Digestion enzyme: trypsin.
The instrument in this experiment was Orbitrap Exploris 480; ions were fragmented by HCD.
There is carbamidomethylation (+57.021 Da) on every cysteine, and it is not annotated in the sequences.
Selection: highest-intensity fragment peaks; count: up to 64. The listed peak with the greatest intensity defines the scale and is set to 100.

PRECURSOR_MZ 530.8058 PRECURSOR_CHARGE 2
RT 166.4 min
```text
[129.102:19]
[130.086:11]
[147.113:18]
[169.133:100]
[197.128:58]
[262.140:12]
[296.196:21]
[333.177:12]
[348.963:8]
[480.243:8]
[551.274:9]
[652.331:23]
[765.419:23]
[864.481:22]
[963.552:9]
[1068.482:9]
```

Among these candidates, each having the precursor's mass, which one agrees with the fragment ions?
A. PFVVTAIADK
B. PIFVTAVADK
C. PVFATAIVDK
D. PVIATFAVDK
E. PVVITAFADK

Answer E: PVVITAFADK. Matched b and y ion counts: 4 for A, 4 for B, 5 for C, 5 for D and 11 for E.

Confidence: 99%
Marked peaks: 129.102 y1-H2O | 130.086 y1-NH3 | 147.113 y1 | 169.133 a2 | 197.128 b2 | 262.140 y2 | 296.196 b3 | 333.177 y3 | 480.243 y4 | 551.274 y5 | 652.331 y6 | 765.419 y7 | 864.481 y8 | 963.552 y9